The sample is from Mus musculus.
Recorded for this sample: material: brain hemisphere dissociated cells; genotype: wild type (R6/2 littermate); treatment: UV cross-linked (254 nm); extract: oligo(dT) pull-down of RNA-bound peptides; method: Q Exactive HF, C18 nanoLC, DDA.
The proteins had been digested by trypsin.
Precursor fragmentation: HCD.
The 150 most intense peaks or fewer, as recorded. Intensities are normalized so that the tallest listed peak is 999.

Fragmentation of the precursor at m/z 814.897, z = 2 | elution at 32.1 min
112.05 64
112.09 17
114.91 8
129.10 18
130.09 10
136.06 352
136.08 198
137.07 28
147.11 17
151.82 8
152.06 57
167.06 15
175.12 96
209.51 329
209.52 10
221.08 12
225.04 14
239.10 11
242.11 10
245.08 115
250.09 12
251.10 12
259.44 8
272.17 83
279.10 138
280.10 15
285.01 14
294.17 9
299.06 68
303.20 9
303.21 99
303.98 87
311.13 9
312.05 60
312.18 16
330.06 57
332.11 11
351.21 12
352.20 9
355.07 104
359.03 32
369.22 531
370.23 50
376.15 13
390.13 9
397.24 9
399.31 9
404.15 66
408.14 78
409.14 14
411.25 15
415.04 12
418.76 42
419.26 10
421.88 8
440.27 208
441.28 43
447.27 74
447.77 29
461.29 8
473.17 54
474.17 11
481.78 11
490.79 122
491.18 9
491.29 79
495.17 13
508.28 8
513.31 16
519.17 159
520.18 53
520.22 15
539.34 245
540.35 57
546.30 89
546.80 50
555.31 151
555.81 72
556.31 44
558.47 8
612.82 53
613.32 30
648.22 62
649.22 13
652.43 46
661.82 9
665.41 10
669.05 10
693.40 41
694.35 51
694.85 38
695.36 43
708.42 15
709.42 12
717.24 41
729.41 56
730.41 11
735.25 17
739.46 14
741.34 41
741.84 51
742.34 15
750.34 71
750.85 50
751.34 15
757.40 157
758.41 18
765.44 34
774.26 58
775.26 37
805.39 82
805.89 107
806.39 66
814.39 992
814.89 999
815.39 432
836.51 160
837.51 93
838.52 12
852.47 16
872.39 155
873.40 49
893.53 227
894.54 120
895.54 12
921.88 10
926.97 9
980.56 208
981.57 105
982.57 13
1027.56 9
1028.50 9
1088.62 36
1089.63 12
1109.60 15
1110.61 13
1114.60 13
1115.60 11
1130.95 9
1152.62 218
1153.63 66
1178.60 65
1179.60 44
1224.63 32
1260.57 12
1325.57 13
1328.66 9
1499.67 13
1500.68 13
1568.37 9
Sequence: no confident match
Neutral mass: 1627.779 Da